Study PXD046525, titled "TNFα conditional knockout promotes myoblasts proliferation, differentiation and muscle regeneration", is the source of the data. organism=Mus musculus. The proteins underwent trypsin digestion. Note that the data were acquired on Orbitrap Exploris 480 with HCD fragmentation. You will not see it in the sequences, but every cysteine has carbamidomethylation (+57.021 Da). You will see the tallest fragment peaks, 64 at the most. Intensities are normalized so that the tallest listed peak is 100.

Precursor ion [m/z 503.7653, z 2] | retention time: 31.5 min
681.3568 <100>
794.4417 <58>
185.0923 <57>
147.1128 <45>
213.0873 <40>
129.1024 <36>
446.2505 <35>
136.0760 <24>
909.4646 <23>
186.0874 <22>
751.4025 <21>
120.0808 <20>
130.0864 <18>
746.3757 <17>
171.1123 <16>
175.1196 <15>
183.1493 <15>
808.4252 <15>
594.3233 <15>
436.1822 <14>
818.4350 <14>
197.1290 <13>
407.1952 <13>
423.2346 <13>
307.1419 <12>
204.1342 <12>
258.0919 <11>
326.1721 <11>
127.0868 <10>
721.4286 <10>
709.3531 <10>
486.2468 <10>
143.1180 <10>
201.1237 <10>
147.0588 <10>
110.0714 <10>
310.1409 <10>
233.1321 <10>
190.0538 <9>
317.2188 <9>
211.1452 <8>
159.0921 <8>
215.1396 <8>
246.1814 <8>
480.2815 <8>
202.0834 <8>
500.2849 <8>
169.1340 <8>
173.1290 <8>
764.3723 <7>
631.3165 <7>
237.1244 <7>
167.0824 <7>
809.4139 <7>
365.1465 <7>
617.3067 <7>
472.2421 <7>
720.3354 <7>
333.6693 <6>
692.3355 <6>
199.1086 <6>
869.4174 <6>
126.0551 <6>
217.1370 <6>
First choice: DPLSNYAVK [confident, 99%]
Modified residues: none | Chemical formula: C45H71N11O15 | Calculated mass: 1005.5131 Da | Cleavages seen: 8 of 8 | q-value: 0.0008 | Measured neutral mass: 1005.516 Da
Peak labels: y1-H2O (129.10), y1-NH3 (130.09), Imm-Y (136.08), internal AV-CO (143.12), y1 (147.11), internal AV (171.11), internal LS-CO (173.13), internal PL-CO (183.15), a2 (185.09), internal LS (201.12), internal SN (202.08), internal PL (211.15), b2 (213.09), y2 (246.18), y3 (317.22), b3 (326.17), internal SNY (365.15), internal SNYA (436.18), y8++ (446.25), y4 (480.28), y5 (594.32), y6 (681.36), y7 (794.44)